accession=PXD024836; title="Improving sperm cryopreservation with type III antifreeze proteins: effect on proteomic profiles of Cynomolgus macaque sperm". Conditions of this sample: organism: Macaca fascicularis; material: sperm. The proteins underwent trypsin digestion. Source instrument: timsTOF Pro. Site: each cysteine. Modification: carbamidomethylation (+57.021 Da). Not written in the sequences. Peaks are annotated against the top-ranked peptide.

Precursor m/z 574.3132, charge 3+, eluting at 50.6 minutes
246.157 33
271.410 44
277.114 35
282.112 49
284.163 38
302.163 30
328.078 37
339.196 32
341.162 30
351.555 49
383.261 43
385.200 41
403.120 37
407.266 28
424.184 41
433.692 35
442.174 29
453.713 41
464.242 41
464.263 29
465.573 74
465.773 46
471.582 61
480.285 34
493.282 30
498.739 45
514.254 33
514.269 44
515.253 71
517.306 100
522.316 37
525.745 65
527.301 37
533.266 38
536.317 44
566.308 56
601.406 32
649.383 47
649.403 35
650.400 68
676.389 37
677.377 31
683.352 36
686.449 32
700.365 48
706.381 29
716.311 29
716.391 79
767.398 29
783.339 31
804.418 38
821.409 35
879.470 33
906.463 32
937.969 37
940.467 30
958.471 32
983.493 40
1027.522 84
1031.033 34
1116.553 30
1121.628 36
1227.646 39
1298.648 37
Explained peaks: 246.16 [y2]; 407.27 [b4]; 514.27 [y10++]; 517.31 [y5]; 706.38 [y14++]; 716.39 [y7]; 1027.52 [y10]; 1227.65 [y12]
Suggested sequence: VPLPSLSPT[-18.0106]MQAGTIAR
Confidence: 0.35
Next best: other (confidence 0.65)